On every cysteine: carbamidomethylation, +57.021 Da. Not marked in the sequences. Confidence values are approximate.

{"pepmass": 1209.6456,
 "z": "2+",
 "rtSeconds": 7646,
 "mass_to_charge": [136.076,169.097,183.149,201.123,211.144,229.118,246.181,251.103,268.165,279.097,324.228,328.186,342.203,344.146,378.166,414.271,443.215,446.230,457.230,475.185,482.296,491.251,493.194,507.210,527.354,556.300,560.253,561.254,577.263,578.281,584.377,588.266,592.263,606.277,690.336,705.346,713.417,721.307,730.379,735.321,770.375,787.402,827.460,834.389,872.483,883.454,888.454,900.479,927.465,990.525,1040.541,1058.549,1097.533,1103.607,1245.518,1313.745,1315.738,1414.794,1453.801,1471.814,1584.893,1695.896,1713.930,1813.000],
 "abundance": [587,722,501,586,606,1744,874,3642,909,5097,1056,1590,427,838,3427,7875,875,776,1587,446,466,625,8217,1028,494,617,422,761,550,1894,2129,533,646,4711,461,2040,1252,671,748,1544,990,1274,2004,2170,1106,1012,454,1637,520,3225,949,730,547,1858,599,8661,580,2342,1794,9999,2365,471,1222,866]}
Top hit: DYVDIVEIGTPIIYNEGLPAVK (firm)
Modifications: none | Calculated monoisotopic mass: 2417.2730 Da | Precursor error: +1.5 ppm | Matched intensity: 82% | Bonds covered: 17 of 21 | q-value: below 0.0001 | Protein match: 3-hexulose-6-phosphate synthase (SAV0570, Q99W39) | Species: Staphylococcus aureus | Precursor neutral mass: 2417.277 Da
Explained peaks: 246.181 (y2); 414.271 (y4); 527.354 (y5); 584.377 (y6); 713.417 (y7); 827.460 (y8); 990.525 (y9); 1103.607 (y10); 1313.745 (y12); 1414.794 (y13); 1471.814 (y14); 1584.893 (y15); 1713.930 (y16); 1813.000 (y17); 279.097 (b2); 378.166 (b3); 493.194 (b4); 606.277 (b5); 705.346 (b6); 834.389 (b7); 1453.801 (y14-H2O); 475.185 (b4-H2O); 588.266 (b5-H2O); 251.103 (a2); 578.281 (a5); 169.097 (int(PA)); 183.149 (int(PI-CO)); 201.123 (int(DI-CO)); 211.144 (int(PI)); 229.118 (int(DI)); 268.165 (int(GLP)); 324.228 (int(PII)); 328.186 (int(VDI)); 342.203 (int(IVE)); 457.230 (int(DIVE)); 491.251 (int(YVDI)); 730.379 (int(PIIYNE)); 136.076 (imm. Y)

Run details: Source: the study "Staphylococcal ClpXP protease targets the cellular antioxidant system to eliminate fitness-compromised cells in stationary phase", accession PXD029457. This sample is of Staphylococcus aureus origin. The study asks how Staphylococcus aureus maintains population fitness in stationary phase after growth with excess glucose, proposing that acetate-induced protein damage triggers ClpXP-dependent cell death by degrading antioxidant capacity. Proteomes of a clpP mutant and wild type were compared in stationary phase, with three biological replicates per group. Proteins were cut into peptides with trypsin. Instrument | Orbitrap Fusion Lumos.